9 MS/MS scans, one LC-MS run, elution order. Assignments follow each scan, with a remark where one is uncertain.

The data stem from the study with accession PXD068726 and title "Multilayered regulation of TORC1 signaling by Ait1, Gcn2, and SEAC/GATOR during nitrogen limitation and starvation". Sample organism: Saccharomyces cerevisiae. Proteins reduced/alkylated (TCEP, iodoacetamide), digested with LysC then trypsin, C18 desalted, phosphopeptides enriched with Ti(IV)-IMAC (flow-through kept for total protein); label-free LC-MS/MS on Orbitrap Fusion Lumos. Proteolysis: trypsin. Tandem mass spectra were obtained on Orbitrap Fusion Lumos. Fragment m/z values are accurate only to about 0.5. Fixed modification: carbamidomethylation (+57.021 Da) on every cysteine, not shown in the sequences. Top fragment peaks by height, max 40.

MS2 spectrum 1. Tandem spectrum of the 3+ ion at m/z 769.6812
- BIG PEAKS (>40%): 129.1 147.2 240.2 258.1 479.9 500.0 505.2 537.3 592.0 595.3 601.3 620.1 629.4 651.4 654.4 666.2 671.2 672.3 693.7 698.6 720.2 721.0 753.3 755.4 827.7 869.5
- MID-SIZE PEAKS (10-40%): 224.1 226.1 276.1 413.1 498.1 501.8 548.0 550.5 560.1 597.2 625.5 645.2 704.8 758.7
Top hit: EQS(ph)NNLNKQDGENTLQHEK isolated at M+1
Posterior probability: 0.95
Other contenders: EQSNNLNKQDGENT(ph)LQHEK isolated at M+1, 0.05
The peaks do not settle the modification site.
Monoisotopic mass: 2304.9972 Da | Backbone bonds with an ion: 8 of 18 | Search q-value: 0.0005
Peak annotations under the best match:
y1-H2O: 129.1
y1: 147.2
b2: 258.1
y2: 276.1
y3: 413.1
y5: 654.4
y6: 755.4
y14++: 827.7
y7: 869.5

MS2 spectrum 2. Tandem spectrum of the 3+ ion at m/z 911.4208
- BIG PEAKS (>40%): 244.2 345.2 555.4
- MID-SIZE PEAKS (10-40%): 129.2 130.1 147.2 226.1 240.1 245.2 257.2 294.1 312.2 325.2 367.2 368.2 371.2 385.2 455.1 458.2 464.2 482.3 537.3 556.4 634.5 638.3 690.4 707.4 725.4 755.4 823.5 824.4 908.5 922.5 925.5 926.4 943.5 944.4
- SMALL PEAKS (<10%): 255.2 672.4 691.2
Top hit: KQQPTGDSTPS(ph)GTATNSAVST(ph)PLTPK isolated at M+1
Posterior probability: 0.25
Other contenders: KQQPTGDSTPSGTAT(ph)NSAVST(ph)PLTPK isolated at M+1, 0.25; KQQPTGDSTPSGT(ph)ATNSAVST(ph)PLTPK isolated at M+1, 0.20; KQQPTGDSTPSGTATNS(ph)AVST(ph)PLTPK isolated at M+1, 0.05
The peaks do not settle the modification site.
Peak annotations under the best match:
y1-H2O or b2++: 129.2
y1: 147.2
y2-H2O: 226.1
y2: 244.2
b2: 257.2
y3: 345.2
b3-H2O: 367.2
b3: 385.2
y4: 458.2
b4: 482.3
y5: 555.4
y5 iso1: 556.4
b13-H3PO4++: 634.5
y7-H3PO4: 725.4
b7: 755.4
y7: 823.5
y8: 922.5
b9-H2O: 925.5
b9-NH3: 926.4
b9: 943.5
b9 iso1: 944.4

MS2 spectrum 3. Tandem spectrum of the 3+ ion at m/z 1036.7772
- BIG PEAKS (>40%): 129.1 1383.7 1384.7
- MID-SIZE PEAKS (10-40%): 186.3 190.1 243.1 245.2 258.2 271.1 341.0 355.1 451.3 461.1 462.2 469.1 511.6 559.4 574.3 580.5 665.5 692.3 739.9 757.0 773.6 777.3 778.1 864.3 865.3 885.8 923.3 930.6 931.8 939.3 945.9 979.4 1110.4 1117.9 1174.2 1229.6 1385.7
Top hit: DGQGEEEQNNFSFGGKPGSYDSNSDSAQR isolated at M+1
Posterior probability: 0.90
Monoisotopic mass: 3106.2773 Da | Backbone bonds with an ion: 8 of 28 | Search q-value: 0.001
Peak annotations:
b4-NH3: 341.0
y4: 461.1
b5-H2O: 469.1
y5-NH3: 559.4
y13++: 692.3
y7: 777.3
y8: 864.3
y18++: 930.6
y9: 979.4
y21++: 1117.9
y11: 1229.6
y13: 1383.7
y13 iso1: 1384.7

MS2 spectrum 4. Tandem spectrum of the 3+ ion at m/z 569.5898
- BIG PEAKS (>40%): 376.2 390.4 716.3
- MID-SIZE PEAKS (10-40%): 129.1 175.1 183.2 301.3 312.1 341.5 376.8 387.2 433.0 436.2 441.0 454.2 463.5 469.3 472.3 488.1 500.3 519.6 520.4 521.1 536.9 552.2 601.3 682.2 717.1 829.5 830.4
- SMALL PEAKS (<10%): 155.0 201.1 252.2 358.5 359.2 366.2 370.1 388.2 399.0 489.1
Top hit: RDDILS(ph)PIDCEHR isolated at M+1
Posterior probability: 0.99
Monoisotopic mass: 1704.7291 Da | Backbone bonds with an ion: 7 of 12 | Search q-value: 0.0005
Peak annotations:
a1: 129.1
y1: 175.1
y4++: 301.3
y2: 312.1
a3: 359.2
b3-NH3: 370.1
b3: 387.2
b7-H3PO4++: 390.4
a4: 472.3
b4: 500.3
prec-H3PO4+++: 536.9
y4: 601.3
y5: 716.3
y5 iso1: 717.1
y6: 829.5

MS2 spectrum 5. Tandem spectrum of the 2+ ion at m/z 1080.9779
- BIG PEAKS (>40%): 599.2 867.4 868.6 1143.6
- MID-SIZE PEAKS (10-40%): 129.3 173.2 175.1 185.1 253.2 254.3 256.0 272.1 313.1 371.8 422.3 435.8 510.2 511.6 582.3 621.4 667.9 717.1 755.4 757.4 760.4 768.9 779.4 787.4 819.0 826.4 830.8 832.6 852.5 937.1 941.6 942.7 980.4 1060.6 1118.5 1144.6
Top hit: TTSVSGPS(ph)GYSDDAGVPNVNR isolated at M+1
Posterior probability: 0.30
Other contenders: TTSVS(ph)GPSGYSDDAGVPNVNR isolated at M+1, 0.25; TTS(ph)VSGPSGYSDDAGVPNVNR isolated at M+1, 0.10; TTSVSGPSGY(ph)SDDAGVPNVNR isolated at M+1, 0.10
The peaks do not settle the modification site.
Peak annotations under the best match:
y1 or a2: 175.1
b2-H2O: 185.1
b3-H2O or y2-NH3: 272.1
y5-NH3: 582.3
y5: 599.2
y7: 755.4
b8-H2O: 779.4
y8: 826.4
y9: 941.6
y11: 1143.6
y11 iso1: 1144.6

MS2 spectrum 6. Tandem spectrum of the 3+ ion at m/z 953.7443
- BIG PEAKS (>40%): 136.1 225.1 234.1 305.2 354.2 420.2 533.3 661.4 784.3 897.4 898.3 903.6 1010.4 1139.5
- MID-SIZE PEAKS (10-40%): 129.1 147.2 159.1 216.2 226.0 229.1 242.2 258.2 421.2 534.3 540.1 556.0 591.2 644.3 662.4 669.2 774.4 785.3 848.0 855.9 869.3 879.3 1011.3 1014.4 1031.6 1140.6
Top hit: SHEGEEDLLEYS(ph)DNEQEIQIDASK isolated at M+1
Posterior probability: 0.85
Other contenders: SHEGEEDLLEY(ph)SDNEQEIQIDASK isolated at M+1, 0.10
The peaks do not settle the modification site.
Monoisotopic mass: 2857.1815 Da | Backbone bonds with an ion: 17 of 23 | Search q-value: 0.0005
Peak annotations under the best match:
y1-H2O: 129.1
immonium Y: 136.1
y1: 147.2
y2-H2O: 216.2
b2: 225.1
y2: 234.1
y3: 305.2
b3: 354.2
y4: 420.2
y4 iso1: 421.2
y5: 533.3
y5 iso1: 534.3
b5: 540.1
y6-NH3: 644.3
y6: 661.4
b6: 669.2
y7: 774.4
b7: 784.3
b7 iso1: 785.3
a8: 869.3
b8-H2O: 879.3
b8: 897.4
b8 iso1: 898.3
y8: 903.6
b9: 1010.4
b9 iso1: 1011.3
y9: 1031.6
b10: 1139.5
b10 iso1: 1140.6

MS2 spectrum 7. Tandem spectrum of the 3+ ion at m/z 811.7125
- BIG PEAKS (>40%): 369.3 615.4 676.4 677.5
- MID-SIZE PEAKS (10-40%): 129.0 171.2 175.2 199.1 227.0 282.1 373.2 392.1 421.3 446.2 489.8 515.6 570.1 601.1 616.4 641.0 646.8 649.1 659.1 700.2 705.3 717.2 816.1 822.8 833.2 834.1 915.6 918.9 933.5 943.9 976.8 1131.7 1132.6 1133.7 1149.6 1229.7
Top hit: GDNSSENEVSAIPTTSS(ph)PPLPPR isolated at M+1
Posterior probability: 0.75
Other contenders: GDNSSENEVSAIPTTS(ph)SPPLPPR isolated at M+1, 0.10; GDNSSENEVSAIPTT(ph)SSPPLPPR isolated at M+1, 0.05
The peaks do not settle the modification site.
Peak annotations under the best match:
y1: 175.2
y3: 369.3
y11++: 615.4
y6: 676.4
y6 iso1: 677.5
y16-H3PO4++: 816.1
b8: 833.2
y9-H3PO4: 933.5
y11-H3PO4: 1131.7
y10: 1132.6
y10 iso1: 1133.7
y11: 1229.7

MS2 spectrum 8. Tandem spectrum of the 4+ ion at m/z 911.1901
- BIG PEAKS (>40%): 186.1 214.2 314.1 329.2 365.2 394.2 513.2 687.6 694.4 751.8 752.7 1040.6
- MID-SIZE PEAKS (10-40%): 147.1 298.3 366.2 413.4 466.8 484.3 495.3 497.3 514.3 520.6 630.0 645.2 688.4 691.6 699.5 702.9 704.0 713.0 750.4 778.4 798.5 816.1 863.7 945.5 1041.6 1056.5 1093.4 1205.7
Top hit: NVDAPVTADTPPAQTFTPSEVPPST(ph)PQQSSPPTAK isolated at M+1
Posterior probability: 0.50
Other contenders: NVDAPVTADTPPAQTFTPSEVPPS(ph)TPQQSSPPTAK isolated at M+1, 0.20; NVDAPVTADT(ph)PPAQTFTPSEVPPSTPQQSSPPTAK isolated at M+1, 0.05
The peaks do not settle the modification site.
Peak annotations under the best match:
y1: 147.1
a2: 186.1
b2: 214.2
b3: 329.2
y5-H2O: 495.3
b5: 497.3
y5: 513.2
y5 iso1: 514.3
y7: 687.6
y14-H3PO4++: 702.9
b8-H2O: 750.4
b17++: 863.7
y10: 1040.6
y10 iso1: 1041.6

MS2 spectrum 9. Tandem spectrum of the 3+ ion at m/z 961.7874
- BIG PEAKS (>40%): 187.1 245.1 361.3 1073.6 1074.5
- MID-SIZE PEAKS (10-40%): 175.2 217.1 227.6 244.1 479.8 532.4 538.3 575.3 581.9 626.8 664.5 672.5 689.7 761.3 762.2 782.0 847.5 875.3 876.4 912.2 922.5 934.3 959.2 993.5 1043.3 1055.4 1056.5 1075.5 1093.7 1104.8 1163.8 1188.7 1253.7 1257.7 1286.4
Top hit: TLPFTDDQRS(ph)NPELDPTNSVVDVSR isolated at M+1
Posterior probability: 0.75
Other contenders: TLPFT(ph)DDQRSNPELDPTNSVVDVSR isolated at M+1, 0.15; T(ph)LPFTDDQRSNPELDPTNSVVDVSR isolated at M+1, 0.10
The peaks do not settle the modification site.
Peak annotations under the best match:
y1: 175.2
a2: 187.1
y3: 361.3
a5: 532.4
y5: 575.3
y7: 761.3
y8: 875.3
y17-H3PO4++: 934.3
y10: 1073.6
y19++ or b19++: 1104.8
y21-H3PO4++: 1163.8
y11: 1188.7
b11-H3PO4: 1257.7
y22++: 1286.4